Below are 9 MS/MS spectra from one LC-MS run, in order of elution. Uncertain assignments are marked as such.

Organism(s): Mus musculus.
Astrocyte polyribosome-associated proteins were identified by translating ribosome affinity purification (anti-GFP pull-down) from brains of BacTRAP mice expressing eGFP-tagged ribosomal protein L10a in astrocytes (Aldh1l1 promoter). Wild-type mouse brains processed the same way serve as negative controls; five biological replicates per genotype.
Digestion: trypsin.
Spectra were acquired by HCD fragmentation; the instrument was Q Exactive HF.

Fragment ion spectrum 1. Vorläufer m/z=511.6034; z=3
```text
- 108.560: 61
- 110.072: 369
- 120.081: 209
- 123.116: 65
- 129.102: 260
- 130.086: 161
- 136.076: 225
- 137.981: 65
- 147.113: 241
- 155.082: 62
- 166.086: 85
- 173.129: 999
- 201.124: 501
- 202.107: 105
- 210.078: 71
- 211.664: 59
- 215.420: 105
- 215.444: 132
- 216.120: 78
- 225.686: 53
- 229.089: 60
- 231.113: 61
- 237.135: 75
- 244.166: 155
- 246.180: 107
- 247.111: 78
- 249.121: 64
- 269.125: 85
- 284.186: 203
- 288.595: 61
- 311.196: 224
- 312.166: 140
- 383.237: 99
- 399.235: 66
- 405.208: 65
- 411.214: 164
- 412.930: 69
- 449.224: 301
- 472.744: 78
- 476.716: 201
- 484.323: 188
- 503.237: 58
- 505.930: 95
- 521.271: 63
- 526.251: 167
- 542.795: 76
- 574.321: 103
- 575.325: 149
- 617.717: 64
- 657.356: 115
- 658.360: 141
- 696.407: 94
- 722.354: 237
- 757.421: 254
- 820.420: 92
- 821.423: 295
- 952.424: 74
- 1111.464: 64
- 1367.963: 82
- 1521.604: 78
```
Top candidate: [Delta:H(2)C(2)]-ERHPGSFDVVHVK
ID confidence: low
Fragment annotation:
110.072: Imm-H
120.081: Imm-F
129.102: y1-H2O
130.086: y1-NH3
147.113: y1
246.180: y2
312.166: b2
383.237: y3
449.224: b3
476.716: b8 2+
505.930: precursor-NH3 3+
526.251: b9 2+
542.795: y10 2+
696.407: y6
952.424: b8

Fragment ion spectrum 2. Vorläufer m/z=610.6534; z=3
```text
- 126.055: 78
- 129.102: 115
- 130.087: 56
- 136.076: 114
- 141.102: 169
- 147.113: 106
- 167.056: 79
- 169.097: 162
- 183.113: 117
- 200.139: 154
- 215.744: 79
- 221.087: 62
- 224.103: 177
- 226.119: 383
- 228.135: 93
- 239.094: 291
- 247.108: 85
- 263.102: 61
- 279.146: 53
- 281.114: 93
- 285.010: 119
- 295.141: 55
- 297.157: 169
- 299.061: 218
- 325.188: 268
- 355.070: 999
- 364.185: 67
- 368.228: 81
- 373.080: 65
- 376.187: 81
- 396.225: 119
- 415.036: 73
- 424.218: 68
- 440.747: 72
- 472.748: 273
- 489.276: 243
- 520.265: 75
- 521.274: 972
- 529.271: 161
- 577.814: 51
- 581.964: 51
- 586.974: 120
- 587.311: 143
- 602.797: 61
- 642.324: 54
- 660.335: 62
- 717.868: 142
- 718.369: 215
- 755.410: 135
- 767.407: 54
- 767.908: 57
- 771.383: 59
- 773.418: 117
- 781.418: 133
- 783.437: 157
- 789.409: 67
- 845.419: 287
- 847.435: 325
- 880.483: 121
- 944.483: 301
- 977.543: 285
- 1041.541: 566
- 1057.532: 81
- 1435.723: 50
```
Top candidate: APQVYTIP[Oxidation]PPKEQM[Oxidation]AK
ID confidence: medium
Fragment annotation:
129.102: y1-H2O
130.087: y1-NH3
136.076: Imm-Y
141.102: a2
147.113: y1
169.097: b2
200.139: y2-H2O
279.146: b3-H2O
297.157: b3
325.188: int(PQV)
364.185: int(VYT)
368.228: a4
396.225: b4
424.218: y7 2+
440.747: y8-CH4SO 2+
472.748: y8 2+
520.265: y9-H2O 2+
529.271: y9 2+
586.974: y15 3+
587.311: y15 3+ isotope
642.324: b6-H2O
660.335: b6
717.868: y12 2+
718.369: y12 2+ isotope
755.410: b7-H2O
767.407: y13 2+
767.908: y13 2+ isotope
773.418: b7
783.437: y7-CH4SO
847.435: y7
880.483: y8-CH4SO
944.483: y8
1057.532: y9

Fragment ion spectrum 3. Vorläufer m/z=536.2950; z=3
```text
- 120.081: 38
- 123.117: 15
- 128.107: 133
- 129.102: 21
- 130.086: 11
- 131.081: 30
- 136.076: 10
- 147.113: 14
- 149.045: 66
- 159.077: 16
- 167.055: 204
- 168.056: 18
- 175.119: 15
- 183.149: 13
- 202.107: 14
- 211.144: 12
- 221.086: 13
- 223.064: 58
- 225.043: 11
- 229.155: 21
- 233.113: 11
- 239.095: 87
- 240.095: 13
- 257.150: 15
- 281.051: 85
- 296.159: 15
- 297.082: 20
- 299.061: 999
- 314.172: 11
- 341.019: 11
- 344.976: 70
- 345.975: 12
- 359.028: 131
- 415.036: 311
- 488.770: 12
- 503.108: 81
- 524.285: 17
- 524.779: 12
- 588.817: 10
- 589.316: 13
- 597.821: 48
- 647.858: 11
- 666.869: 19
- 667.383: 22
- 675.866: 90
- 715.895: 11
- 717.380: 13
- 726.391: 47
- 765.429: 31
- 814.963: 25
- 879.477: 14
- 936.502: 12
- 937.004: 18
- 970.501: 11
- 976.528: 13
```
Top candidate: [Acetyl]-LTGVFAPRPSTGPHK
ID confidence: medium
Fragment annotation:
120.081: Imm-F
128.107: a1
129.102: y1-H2O
130.086: y1-NH3
147.113: y1
229.155: a2
257.150: b2
296.159: b3-H2O
314.172: b3
488.770: y9 2+
524.285: y10 2+
588.817: y11-H2O 2+
589.316: y11-H2O 2+ isotope
597.821: y11 2+
675.866: y13 2+
717.380: y14-H2O 2+
726.391: y14 2+
879.477: y8
976.528: y9

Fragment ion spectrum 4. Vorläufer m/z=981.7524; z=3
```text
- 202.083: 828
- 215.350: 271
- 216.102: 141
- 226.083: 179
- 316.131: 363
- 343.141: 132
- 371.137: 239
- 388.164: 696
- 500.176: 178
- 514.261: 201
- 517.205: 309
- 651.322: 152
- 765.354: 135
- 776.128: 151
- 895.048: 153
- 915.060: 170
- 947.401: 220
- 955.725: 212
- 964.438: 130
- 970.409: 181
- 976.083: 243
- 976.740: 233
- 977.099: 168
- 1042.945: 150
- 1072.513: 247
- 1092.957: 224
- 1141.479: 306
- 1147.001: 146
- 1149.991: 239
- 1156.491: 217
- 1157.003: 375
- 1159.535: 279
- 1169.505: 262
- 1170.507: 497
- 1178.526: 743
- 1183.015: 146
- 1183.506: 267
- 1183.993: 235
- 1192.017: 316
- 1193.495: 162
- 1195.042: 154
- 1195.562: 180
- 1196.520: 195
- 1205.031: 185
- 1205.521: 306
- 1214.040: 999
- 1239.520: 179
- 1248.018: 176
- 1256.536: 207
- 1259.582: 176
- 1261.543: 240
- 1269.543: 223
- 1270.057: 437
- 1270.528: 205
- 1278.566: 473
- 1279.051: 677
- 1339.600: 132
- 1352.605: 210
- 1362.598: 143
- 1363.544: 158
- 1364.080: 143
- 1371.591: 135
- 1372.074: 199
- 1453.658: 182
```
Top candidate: SNWEAGNTFTC[Carbamidomethyl]SVLHEGLHNHHTEK plus a calcium ion in place of two protons (+37.947 Da), site not determined
ID confidence: low
Fragment annotation:
202.083: b2
316.131: int(WE)
371.137: b3-NH3
388.164: b3
500.176: b4-NH3
514.261: y4
517.205: b4
651.322: y5
765.354: y6
976.083: precursor-NH3 3+
1072.513: y9
1141.479: y19-NH3 2+
1149.991: y19 2+
1169.505: y20-H2O 2+
1178.526: y20 2+
1205.031: y21-H2O 2+
1205.521: y21-NH3 2+
1214.040: y21 2+
1239.520: y10
1269.543: y22-H2O 2+
1270.057: y22-NH3 2+
1278.566: y22 2+
1362.598: y23-H2O 2+
1371.591: y23 2+

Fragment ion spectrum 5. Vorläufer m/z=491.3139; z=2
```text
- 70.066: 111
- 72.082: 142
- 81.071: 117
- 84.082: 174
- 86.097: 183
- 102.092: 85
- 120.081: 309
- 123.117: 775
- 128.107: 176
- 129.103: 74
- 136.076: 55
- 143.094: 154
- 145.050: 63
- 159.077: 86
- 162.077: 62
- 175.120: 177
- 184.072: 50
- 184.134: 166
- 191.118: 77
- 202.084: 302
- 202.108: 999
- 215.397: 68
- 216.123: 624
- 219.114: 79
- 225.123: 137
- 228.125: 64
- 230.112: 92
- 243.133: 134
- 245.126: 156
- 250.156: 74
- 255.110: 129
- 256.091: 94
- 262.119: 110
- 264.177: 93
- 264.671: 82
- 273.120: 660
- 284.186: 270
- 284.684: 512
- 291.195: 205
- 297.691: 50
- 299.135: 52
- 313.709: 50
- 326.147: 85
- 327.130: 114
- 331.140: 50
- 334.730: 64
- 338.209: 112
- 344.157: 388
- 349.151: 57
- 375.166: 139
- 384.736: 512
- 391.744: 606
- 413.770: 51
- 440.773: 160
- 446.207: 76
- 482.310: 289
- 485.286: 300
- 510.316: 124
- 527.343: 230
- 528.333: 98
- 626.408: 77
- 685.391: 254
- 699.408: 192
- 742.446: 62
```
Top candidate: [Acetyl]-LSIVPVRR
ID confidence: medium
Fragment annotation:
70.066: Imm-P
72.082: Imm-V
86.097: Imm-L/I
128.107: a1
175.120: y1
225.123: b2-H2O
243.133: b2
264.177: y4 2+
313.709: y5 2+
338.209: b3-H2O
413.770: y7 2+
482.310: precursor-H2O 2+
510.316: y4-NH3
527.343: y4
626.408: y5

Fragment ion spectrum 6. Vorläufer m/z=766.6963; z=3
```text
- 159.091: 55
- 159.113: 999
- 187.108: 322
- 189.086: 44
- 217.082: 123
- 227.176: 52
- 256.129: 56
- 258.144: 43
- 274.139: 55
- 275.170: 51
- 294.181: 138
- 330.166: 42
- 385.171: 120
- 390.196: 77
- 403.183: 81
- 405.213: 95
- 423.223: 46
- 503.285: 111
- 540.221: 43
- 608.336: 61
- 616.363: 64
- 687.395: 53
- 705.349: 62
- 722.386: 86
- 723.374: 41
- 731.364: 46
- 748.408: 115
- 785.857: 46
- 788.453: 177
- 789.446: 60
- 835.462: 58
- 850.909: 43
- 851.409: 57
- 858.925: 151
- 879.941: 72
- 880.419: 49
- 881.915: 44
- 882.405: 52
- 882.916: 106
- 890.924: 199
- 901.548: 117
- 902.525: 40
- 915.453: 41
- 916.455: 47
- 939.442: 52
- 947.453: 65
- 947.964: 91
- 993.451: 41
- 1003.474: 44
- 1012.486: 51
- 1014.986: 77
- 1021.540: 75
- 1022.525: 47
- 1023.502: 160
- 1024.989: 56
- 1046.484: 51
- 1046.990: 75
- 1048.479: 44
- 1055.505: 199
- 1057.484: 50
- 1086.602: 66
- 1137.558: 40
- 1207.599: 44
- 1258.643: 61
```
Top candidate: SVSELPIM[Oxidation]HQDWLNGKEFK + an aluminium ion in place of three protons (+23.958 Da) (site open)
ID confidence: medium
Competing matches: SVSELPIMH[Oxidation]QDWLNGKEFK with an aluminium ion in place of three protons (+23.958 Da); the site is not settled - very low
Fragment annotation, assuming the first:
159.091: Imm-W
159.113: a2
187.108: b2
256.129: b3-H2O
274.139: b3
294.181: y2
405.213: y3-H2O
423.223: y3
540.221: b5
608.336: y5
705.349: y6-NH3
722.386: y6
835.462: y7
879.941: y14 2+
1021.540: y8

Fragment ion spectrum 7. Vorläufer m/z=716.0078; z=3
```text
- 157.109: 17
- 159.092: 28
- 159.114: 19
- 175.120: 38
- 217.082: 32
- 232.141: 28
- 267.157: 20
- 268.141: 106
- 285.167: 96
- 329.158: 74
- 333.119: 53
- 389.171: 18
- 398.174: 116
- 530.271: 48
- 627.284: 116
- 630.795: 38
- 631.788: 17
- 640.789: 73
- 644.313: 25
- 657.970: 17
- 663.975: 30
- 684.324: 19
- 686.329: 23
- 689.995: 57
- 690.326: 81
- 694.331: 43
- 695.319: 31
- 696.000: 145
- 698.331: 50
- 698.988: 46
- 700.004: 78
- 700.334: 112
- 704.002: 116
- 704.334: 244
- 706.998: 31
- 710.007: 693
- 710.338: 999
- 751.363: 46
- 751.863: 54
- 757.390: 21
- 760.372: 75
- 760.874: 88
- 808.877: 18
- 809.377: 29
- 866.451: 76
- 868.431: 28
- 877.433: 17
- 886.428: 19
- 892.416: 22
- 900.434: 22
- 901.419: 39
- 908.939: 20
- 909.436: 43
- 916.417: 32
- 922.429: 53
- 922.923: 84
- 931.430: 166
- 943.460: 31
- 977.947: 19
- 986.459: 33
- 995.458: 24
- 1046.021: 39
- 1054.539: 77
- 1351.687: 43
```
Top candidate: unknown

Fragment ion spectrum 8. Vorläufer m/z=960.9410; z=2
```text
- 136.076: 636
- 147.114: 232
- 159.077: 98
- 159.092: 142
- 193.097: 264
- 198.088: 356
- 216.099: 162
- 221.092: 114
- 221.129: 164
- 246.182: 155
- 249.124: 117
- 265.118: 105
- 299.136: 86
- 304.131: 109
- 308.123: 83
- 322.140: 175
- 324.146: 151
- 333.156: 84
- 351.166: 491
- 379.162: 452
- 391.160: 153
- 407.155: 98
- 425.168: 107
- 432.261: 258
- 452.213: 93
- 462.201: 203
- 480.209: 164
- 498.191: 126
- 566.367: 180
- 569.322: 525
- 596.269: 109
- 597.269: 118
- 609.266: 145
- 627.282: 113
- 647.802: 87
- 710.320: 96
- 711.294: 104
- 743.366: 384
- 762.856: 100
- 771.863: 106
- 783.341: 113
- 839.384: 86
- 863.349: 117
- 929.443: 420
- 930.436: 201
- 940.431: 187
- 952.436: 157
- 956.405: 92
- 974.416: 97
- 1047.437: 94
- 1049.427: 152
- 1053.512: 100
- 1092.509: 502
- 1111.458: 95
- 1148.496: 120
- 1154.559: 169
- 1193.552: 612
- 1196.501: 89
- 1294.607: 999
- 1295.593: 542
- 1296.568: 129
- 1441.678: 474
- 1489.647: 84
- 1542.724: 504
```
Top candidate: ASGYTFTSYWM[Carbamidomethyl]HWVK
ID confidence: medium
Fragment annotation:
136.076: Imm-Y
147.114: y1
159.077: b2
159.092: Imm-W
193.097: int(GY-CO)
198.088: b3-H2O
216.099: b3
221.092: int(GY)
221.129: int(TF-CO)
246.182: y2
249.124: int(TF)
265.118: int(YT)
304.131: int(GYT-H2O)
308.123: int(SGY)
322.140: int(GYT)
324.146: int(HW)
351.166: a4
379.162: b4
432.261: y3
452.213: a5
462.201: b5-H2O
480.209: b5
569.322: y4
609.266: b6-H2O
627.282: b6
647.802: y9 2+
710.320: b7-H2O
762.856: y11-H2O 2+
771.863: y11 2+
952.436: precursor-NH3 2+
1193.552: y8
1294.607: y9
1441.678: y10
1542.724: y11

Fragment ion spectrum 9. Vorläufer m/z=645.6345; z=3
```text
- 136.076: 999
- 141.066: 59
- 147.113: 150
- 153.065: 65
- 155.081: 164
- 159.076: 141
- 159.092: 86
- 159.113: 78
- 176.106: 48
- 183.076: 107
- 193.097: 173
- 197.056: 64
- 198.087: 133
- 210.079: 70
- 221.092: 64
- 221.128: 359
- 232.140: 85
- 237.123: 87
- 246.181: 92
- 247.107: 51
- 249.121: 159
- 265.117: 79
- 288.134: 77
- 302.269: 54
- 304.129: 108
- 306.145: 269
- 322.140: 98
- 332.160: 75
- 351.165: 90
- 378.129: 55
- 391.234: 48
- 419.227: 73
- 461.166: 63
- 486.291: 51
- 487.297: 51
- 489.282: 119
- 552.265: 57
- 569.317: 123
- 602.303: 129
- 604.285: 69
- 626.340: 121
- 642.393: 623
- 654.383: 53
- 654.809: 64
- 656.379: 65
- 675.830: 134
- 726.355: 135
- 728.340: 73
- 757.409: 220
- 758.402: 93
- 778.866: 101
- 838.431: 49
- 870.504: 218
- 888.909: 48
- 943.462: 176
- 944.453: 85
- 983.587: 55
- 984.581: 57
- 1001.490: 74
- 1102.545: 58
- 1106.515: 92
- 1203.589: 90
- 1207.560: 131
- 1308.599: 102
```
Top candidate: ASGYTFTTYWM[Carbamidomethyl]HWVK
ID confidence: low
Competing matches: ASGYTFTTYWMH[Carbamidomethyl]WVK - very low
Fragment annotation, assuming the first:
136.076: Imm-Y
141.066: b2-H2O
147.113: y1
159.076: b2
159.092: Imm-W
198.087: b3-H2O
246.181: y2
304.129: int(GYT-H2O)
322.140: int(GYT)
569.317: y4
604.285: y8 2+
654.809: y9 2+
728.340: y10 2+
778.866: y11 2+
888.909: y13 2+
943.462: y6
1106.515: y7
1207.560: y8
1308.599: y9